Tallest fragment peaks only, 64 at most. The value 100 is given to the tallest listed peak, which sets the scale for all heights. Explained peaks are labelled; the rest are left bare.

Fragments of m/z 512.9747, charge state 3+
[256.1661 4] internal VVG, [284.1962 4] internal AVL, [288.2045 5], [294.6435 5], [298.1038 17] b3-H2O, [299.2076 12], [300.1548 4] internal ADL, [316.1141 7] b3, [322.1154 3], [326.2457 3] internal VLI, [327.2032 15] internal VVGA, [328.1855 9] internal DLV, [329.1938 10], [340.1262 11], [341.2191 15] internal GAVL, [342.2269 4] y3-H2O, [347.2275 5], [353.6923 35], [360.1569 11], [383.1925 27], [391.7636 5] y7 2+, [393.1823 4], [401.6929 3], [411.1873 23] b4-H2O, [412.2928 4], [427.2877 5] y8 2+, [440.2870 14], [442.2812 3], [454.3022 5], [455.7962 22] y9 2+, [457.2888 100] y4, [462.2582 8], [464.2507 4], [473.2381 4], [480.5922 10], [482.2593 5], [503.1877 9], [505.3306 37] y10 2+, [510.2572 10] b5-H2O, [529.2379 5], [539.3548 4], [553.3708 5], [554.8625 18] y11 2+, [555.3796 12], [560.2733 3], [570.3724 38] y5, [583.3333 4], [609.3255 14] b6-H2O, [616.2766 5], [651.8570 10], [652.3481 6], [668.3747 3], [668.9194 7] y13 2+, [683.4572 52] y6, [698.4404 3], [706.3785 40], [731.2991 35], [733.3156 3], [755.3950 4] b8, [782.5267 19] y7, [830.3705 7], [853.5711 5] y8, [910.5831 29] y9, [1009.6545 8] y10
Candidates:
- EADLVVGAVLIPGRK | 99%
Error: -0.8 ppm; Intensity explained: 58%; Cleavages seen: 10 of 14; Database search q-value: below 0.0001; Measured neutral mass: 1535.902 Da

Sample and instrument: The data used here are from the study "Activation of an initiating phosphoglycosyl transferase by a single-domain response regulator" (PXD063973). Sample origin: Myxococcus xanthus DK 1622. The study asks how the phosphorylated single-domain response regulator EpsW activates exopolysaccharide biosynthesis in Myxococcus xanthus. It compares whole-cell proteomes of an epsW deletion mutant and wild type, and uses MiniTurbo proximity labelling (mTurbo-EpsW versus an sfGFP-mTurbo control) in wild type, difE and difD difG mutant backgrounds to find EpsW interaction partners. Peptides were generated by digestion with trypsin. Run on Orbitrap Exploris 480, fragmented with HCD.